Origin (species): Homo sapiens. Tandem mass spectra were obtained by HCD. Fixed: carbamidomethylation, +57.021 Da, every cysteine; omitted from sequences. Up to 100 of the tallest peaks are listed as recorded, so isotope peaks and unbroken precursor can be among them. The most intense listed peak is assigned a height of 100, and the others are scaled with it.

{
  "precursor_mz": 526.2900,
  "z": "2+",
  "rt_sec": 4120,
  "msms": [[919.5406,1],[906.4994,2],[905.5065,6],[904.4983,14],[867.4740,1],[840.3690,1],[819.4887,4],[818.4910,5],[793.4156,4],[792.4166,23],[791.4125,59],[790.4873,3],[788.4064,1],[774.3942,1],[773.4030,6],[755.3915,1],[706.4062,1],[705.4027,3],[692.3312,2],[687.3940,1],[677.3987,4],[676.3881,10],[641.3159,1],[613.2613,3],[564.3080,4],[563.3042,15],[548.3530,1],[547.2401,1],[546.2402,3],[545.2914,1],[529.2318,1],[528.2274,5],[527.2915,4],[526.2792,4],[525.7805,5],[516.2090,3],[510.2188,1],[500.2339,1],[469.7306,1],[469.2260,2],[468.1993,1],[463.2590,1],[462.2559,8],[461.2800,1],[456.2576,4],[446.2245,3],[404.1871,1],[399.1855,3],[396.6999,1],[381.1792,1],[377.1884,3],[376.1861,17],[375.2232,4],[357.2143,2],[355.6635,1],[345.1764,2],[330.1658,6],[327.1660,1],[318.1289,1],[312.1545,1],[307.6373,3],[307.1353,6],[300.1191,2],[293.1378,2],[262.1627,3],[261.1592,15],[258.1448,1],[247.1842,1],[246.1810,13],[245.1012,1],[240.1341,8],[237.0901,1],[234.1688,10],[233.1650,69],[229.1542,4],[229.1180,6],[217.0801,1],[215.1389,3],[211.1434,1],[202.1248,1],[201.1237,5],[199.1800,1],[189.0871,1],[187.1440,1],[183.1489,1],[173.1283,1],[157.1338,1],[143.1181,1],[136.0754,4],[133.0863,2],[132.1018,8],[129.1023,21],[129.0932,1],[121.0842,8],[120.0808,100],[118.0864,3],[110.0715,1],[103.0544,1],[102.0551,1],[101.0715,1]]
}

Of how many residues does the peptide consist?
It has 9 residues.

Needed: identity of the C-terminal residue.
Valine (V)

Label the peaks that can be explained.
mz,ion
102.06,immonium E
118.09,y(1)+
120.08,immonium F
121.08,immonium F M+1
187.14,int. LT-CO
189.09,int. TS
201.12,int. LN[Deamidated]-CO
202.12,int. LN[Deamidated]-CO M+1
215.14,int. LT
217.08,int. SE
229.12,int. LN[Deamidated]
229.15,y(2)-NH3+
233.17,a(2)+
234.17,a(2)+ M+1
240.13,int. EK-H2O
246.18,y(2)+
247.18,y(2)+ M+1
258.14,int. EK
261.16,b(2)+
262.16,b(2)+ M+1
300.12,int. TSE-H2O
312.15,int. N[Deamidated]LT-H2O
318.13,int. TSE
327.17,int. SEK-H2O
330.17,int. N[Deamidated]LT
345.18,int. SEK
357.21,y(3)-H2O+
375.22,y(3)+
376.19,b(3)+
377.19,b(3)+ M+1
446.22,int. TSEK
462.26,y(4)+
463.26,y(4)+ M+1
545.29,y(5)-H2O+
563.30,y(5)+
564.31,y(5)+ M+1
676.39,y(6)+
773.40,y(7)-H2O+
774.39,y(7)-NH3+
791.41,y(7)+
792.42,y(7)+ M+1
793.42,y(7)+ M+2
904.50,y(8)+
905.51,y(8)+ M+1

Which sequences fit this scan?
FLN[Deamidated]LTSEKV
Posterior probability: 0.99